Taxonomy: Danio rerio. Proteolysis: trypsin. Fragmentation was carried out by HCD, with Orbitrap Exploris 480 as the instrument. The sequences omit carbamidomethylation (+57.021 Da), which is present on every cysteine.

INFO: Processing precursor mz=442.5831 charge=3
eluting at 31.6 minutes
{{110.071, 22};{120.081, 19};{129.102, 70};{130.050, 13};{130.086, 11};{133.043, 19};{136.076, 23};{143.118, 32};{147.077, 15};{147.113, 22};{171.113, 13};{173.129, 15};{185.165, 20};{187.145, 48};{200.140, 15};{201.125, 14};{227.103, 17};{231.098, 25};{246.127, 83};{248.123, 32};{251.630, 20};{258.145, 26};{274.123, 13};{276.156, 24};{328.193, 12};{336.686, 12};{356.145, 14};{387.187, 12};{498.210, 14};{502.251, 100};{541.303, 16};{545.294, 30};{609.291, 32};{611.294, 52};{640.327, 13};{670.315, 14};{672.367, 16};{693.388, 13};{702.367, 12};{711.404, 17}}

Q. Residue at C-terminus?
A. Lysine (K)

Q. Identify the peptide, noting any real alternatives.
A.
1) AVKPVESLPEEK, confident, 99%

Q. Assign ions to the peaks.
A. y1-H2O at 129.102, y1-NH3 at 130.086, a2 at 143.118, y1 at 147.113, b2 at 171.113, y4++ at 251.630, y2-H2O at 258.145, y2 at 276.156, internal PEE at 356.145, y3-H2O at 387.187, y4 at 502.251, b7-H2O at 693.388, y6 at 702.367, b7 at 711.404

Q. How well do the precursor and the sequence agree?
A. Calculated m/z: 442.5819; error: +2.7 ppm.

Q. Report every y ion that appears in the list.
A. y1, y2, y4 and y6.

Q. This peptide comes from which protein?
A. ESF1 homolog (esf1, B8JKQ1), residues 446 to 457.